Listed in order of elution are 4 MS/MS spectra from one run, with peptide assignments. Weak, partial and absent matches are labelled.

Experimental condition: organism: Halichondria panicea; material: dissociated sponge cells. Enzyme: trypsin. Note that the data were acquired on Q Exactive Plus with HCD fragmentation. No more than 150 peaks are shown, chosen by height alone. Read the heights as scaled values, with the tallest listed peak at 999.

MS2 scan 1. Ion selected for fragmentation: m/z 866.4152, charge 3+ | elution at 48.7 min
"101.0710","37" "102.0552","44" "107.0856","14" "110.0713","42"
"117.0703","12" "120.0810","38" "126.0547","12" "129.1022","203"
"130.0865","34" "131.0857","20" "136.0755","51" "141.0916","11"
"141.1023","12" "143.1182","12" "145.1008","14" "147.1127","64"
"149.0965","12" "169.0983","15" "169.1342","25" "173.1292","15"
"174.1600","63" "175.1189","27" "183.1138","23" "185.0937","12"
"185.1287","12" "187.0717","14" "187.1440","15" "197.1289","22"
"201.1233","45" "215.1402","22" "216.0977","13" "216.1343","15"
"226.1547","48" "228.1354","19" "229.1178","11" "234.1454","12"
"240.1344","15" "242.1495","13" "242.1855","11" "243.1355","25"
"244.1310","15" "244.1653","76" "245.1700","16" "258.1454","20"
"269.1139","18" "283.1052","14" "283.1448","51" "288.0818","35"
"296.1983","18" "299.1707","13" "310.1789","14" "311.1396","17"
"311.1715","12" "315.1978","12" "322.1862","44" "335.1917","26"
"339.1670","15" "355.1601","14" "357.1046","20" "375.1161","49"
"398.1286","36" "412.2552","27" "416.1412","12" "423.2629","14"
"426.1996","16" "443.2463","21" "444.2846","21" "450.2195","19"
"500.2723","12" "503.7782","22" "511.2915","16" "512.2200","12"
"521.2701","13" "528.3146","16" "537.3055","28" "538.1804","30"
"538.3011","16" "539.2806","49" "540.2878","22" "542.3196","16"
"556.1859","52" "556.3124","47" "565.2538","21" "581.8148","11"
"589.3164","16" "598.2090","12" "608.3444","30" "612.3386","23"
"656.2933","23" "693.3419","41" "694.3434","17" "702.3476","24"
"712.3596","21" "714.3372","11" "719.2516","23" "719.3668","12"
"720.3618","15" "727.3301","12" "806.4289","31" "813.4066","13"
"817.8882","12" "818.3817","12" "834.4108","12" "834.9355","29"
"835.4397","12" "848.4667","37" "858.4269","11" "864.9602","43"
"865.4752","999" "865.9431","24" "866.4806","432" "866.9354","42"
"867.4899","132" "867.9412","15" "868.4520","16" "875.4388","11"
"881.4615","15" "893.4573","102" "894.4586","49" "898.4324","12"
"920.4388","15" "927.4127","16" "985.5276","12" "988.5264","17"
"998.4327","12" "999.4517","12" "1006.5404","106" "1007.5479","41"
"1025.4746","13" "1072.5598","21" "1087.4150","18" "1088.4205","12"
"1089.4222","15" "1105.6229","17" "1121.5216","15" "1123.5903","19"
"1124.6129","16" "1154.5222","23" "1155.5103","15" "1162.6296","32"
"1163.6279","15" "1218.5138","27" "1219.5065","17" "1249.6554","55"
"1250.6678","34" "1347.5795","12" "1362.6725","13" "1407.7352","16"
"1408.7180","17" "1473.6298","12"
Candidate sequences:
* EGNDLYHEM[+15.9949]IESGVISLKDDTSK with an M+1 precursor | high
Formula: C109H174N28O43S | Theoretical neutral mass: 2595.2010 Da | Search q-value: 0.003
Peak labels:
mz,ion
147.1127,y1
234.1454,y2
335.1917,y3
450.2195,y4
565.2538,y5
693.3419,y6
806.4289,y7
893.4573,y8
1006.5404,y9
503.7782,y9(2+)
1105.6229,y10
1162.6296,y11
581.8148,y11(2+)
1249.6554,y12
187.0717,b2
416.1412,b4
1218.5138,b10
129.1022,y1-18
130.0865,y1-17
216.1343,y2-18
875.4388,y8-18
988.5264,y9-18
283.1052,b3-18
398.1286,b4-18
1087.4150,b9-18
102.0552,a1
244.1310,internal SGV
110.0713,imm H
136.0755,imm Y
694.3434,y6 13C
894.4586,y8 13C
1007.5479,y9 13C
1088.4205,b9-18 13C
1089.4222,b9-18 13C2
1163.6279,y11 13C
1219.5065,b10 13C
1250.6678,y12 13C

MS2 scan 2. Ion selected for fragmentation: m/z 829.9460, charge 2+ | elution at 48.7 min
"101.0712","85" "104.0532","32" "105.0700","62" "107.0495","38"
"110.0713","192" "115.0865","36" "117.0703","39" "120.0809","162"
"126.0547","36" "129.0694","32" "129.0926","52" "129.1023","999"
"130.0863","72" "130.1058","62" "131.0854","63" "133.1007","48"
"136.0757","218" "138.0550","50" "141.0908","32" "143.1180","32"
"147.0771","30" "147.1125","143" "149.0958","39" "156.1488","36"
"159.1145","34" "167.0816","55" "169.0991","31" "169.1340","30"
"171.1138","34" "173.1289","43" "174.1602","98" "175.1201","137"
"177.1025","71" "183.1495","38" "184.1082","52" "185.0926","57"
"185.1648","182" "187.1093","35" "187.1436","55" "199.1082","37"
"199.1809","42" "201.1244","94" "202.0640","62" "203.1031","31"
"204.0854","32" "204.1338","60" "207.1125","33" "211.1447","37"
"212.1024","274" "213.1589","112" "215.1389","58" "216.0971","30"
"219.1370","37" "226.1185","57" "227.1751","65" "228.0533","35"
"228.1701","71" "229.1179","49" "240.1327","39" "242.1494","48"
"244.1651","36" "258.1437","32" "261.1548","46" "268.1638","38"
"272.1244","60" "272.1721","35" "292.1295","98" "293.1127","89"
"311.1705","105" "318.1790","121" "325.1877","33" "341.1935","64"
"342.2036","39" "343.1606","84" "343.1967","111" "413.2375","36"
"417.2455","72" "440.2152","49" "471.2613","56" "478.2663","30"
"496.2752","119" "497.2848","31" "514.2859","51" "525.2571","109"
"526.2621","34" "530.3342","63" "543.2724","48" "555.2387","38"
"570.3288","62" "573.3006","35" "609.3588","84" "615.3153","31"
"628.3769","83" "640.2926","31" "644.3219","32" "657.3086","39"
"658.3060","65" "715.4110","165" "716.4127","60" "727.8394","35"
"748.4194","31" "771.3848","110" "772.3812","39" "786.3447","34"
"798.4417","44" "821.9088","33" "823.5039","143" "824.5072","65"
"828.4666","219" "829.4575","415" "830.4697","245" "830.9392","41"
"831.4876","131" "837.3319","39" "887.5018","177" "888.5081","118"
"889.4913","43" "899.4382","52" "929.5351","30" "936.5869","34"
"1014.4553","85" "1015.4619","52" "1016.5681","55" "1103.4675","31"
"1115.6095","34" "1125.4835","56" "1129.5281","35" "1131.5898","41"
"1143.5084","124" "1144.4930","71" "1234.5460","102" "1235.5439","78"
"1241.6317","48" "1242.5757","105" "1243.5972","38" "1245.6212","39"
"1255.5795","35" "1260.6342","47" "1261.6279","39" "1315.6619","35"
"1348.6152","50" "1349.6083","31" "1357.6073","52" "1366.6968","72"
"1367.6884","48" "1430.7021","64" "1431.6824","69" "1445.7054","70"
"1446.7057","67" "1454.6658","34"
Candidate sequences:
* VKDTDEVPMILVGNK with an M+1 precursor | low
* VKDTEDVPMILVGNK with an M+1 precursor | low
Peak labels, assuming the first:
mz,ion
147.1125,y1
261.1548,y2
318.1790,y3
417.2455,y4
530.3342,y5
1430.7021,y13
228.1701,b2
343.1967,b3
1241.6317,b11
129.1023,y1-18
130.0863,y1-17
771.3848,y14-17(2+)
211.1447,b2-17
325.1877,b3-18
104.0532,imm M
130.1058,y1-18 13C

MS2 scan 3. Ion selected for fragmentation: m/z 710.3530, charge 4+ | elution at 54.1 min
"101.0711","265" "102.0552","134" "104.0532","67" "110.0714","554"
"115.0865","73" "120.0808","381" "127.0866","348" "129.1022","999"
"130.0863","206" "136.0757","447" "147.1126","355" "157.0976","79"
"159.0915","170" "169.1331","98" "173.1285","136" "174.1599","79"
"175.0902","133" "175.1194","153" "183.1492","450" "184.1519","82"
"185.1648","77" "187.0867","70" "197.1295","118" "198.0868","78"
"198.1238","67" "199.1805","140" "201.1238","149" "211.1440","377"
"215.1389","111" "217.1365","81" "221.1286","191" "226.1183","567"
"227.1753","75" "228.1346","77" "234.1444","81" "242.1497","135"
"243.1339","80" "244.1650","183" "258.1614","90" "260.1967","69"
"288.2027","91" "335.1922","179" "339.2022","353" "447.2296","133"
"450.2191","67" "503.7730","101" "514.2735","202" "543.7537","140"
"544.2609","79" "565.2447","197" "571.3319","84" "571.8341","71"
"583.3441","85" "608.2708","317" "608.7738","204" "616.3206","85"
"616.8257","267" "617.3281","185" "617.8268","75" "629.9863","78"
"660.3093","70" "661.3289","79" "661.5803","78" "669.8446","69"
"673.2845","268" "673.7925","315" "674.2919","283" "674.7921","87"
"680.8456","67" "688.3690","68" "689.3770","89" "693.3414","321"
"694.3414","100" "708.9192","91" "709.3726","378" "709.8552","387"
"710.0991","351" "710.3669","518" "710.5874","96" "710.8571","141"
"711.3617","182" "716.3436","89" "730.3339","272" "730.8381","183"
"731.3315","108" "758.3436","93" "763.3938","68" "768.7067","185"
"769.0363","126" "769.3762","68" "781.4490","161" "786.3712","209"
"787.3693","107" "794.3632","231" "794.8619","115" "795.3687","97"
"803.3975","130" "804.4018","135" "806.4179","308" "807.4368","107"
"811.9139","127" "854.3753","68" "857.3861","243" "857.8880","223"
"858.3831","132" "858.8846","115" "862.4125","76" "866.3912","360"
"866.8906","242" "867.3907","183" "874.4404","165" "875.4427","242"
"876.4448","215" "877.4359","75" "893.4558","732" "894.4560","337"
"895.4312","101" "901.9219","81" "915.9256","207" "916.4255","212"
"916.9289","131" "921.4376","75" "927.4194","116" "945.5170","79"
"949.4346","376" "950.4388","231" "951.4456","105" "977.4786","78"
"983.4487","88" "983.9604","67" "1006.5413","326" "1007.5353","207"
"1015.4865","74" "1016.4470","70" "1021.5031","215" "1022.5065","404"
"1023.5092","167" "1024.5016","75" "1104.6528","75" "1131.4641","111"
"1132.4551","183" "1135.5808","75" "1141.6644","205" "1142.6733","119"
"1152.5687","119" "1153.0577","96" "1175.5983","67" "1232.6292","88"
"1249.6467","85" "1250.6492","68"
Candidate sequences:
* TREGNDLYHEMIESGVISLKDDTSK with an M+1 precursor | high
Formula: C119H193N33O45S | Theoretical neutral mass: 2836.3549 Da | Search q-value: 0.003
Peak labels:
mz,ion
147.1126,y1
234.1444,y2
335.1922,y3
450.2191,y4
565.2447,y5
693.3414,y6
806.4179,y7
893.4558,y8
447.2296,y8(2+)
1006.5413,y9
503.7730,y9(2+)
811.9139,y15(2+)
673.2845,b6
786.3712,b7
949.4346,b8
543.7537,b9(2+)
608.2708,b10(2+)
673.7925,b11(2+)
730.3339,b12(2+)
129.1022,y1-18
130.0863,y1-17
159.0915,y3-18(2+)
875.4427,y8-18
1232.6292,y12-17
616.8257,y12-17(2+)
680.8456,y13-18(2+)
803.3975,y15-17(2+)
921.4376,a8
710.0991,p(4+)
102.0552,imm E
104.0532,imm M
110.0714,imm H
136.0757,imm Y
608.7738,b10(2+) 13C
617.3281,y12-17(2+) 13C
617.8268,y12-17(2+) 13C2
674.2919,b11(2+) 13C
674.7921,b11(2+) 13C2
694.3414,y6 13C
730.8381,b12(2+) 13C
787.3693,b7 13C
876.4448,y8-18 13C
894.4560,y8 13C
950.4388,b8 13C
951.4456,b8 13C2

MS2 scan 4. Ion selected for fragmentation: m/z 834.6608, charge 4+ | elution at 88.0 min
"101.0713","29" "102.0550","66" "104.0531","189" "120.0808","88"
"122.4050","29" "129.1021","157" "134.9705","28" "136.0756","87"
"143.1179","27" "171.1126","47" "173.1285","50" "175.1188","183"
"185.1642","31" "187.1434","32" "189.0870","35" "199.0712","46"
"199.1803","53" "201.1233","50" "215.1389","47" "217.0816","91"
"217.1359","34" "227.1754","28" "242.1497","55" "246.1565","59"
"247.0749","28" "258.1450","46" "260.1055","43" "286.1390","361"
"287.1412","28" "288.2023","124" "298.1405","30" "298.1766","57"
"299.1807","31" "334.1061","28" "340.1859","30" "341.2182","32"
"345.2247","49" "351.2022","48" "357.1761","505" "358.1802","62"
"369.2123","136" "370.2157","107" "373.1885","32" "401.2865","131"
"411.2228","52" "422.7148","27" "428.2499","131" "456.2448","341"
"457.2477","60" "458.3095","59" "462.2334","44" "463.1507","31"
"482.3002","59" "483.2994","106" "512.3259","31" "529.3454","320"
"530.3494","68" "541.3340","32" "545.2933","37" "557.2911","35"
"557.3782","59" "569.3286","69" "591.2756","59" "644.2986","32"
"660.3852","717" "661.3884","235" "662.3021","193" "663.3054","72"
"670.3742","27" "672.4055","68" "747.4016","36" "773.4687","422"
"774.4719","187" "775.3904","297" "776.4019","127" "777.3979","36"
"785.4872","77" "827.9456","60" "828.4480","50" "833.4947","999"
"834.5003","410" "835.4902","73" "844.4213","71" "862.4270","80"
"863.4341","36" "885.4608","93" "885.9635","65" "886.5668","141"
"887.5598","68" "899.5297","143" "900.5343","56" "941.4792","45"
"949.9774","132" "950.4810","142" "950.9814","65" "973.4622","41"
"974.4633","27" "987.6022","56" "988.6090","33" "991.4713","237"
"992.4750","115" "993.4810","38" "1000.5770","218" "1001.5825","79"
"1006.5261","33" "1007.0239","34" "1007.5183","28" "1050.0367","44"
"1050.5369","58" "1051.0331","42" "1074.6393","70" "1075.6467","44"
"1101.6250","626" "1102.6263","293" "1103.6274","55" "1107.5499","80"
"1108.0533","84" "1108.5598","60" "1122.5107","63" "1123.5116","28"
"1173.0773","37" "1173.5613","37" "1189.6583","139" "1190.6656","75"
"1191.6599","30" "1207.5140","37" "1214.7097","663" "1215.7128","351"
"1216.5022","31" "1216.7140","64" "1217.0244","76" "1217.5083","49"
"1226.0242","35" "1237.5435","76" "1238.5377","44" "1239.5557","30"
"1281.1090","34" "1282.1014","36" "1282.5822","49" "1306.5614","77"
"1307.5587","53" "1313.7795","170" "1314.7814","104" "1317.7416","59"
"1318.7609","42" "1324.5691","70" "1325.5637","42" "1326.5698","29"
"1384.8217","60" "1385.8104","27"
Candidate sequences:
* QAFEEAIAELDTLGEESYKDSTLIMQLLR with a sodium ion in place of a proton (+21.982 Da); the site is not settled | low
Peak labels:
mz,ion
175.1188,y1
288.2023,y2
401.2865,y3
529.3454,y4
660.3852,y5
773.4687,y6
987.6022,y8
1074.6393,y9
1189.6583,y10
1217.0244,b22-17(2+)
101.0713,a1
373.1885,internal IMQ
102.0550,imm E
104.0531,imm M
120.0808,imm F
136.0756,imm Y
530.3494,y4 13C
661.3884,y5 13C
774.4719,y6 13C
988.6090,y8 13C
1075.6467,y9 13C
1190.6656,y10 13C
1191.6599,y10 13C2